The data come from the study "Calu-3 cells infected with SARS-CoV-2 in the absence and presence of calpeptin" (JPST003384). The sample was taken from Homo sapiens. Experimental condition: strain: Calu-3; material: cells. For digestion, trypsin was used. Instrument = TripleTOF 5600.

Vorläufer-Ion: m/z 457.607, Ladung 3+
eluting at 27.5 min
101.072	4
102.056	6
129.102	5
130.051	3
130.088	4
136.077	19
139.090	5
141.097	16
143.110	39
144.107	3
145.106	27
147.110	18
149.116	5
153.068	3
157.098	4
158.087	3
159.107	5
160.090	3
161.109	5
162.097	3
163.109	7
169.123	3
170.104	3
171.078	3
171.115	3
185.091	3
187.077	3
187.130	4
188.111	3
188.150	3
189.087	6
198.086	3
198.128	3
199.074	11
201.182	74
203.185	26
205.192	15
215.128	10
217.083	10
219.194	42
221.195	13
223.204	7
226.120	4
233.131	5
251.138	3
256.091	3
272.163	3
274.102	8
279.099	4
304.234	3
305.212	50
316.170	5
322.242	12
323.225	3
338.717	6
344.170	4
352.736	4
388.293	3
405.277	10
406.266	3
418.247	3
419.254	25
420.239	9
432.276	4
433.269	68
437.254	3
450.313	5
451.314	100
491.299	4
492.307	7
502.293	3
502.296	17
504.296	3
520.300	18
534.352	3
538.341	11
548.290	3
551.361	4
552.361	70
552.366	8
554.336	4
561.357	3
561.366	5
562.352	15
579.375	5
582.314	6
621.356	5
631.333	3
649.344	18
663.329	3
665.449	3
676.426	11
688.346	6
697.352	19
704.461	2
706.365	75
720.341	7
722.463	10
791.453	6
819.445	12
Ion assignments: 451.31 -> y1, 552.37 -> y2, 665.45 -> y3, 722.46 -> y4, 433.27 -> b1, 520.30 -> b2, 649.34 -> b3, 706.37 -> b4, 819.45 -> b5, 534.35 -> y2-H2O, 704.46 -> y4-H2O, 352.74 -> y4-H2O 2+, 502.29 -> b2-H2O, 631.33 -> b3-H2O, 688.35 -> b4-H2O, 405.28 -> a1, 492.31 -> a2, 621.36 -> a3, 791.45 -> a5, 256.09 -> int(SEG-H2O), 274.10 -> int(SEG), 102.06 -> imm(E), 305.21 -> tag ion
Rank 1: [+304.2054]-QSEGLTK[+304.2054], 99%
Modifications: an iTRAQ 8-plex tag on the N-terminus and an iTRAQ 8-plex tag on K7
Molecular formula: C45[13C]14H103N15[15N]2O19
Calculated monoisotopic mass: 1369.8027 Da
Source protein: B-cell receptor-associated protein 31 (BCAP31, P51572)
Position in protein: 215-221
Precursor neutral mass: 1369.799 Da
Order not shown by the fragments: none